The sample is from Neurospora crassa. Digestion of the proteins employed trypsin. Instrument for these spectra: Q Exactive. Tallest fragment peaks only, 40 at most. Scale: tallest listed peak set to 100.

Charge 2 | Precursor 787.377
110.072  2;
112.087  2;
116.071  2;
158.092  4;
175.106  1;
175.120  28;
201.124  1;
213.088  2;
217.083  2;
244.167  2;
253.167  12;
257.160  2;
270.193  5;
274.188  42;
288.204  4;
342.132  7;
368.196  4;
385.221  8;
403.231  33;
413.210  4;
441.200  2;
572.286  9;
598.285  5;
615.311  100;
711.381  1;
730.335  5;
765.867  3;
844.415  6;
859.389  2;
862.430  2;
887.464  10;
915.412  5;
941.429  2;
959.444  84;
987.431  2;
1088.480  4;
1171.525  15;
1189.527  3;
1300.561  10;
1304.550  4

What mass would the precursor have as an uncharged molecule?
The m/z less the proton mass (1.00728), all multiplied by 2, is 1572.739 Da.

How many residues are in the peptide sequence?
The peptide has 13 residues.

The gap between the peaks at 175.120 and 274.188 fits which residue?
The spacing comes out at 99.068. That corresponds to valine (V), residue mass 99.068.

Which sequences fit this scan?
LRDTTQEDPDEVR
Assignment confidence: very high

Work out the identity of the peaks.
y1 +R (175.12) | y2 +V (274.19) | y3 +E (403.23) | y5 +PD (615.31) | y6 +D (730.34) | y7 +E (859.39) | y8 +Q (987.43) | y9 +T (1088.48) | y10 +T (1189.53) | y11 +D (1304.55) | b2 +LR (270.19) | b3 +D (385.22) | b7 (844.42) | b8 +D (959.44) | b10 +PD (1171.53) | b11 +E (1300.56) | y1-NH3 (158.09) | y2-NH3 (257.16) | y5-NH3 (598.29) | b2-NH3 (253.17) | b3-NH3 (368.20) | b8-H2O (941.43) | int(DP) (213.09) | int(DT) (217.08) | int(EDP) (342.13) | int(PDEV) (441.20) | imm R-NH3 (112.09)

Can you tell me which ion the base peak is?
It is y5 at m/z 615.311: the last 5 residues (PDEVR), charge 1+.

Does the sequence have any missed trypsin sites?
1 found, after R2.

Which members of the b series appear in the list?
b2, b3, b7, b8, b10 and b11.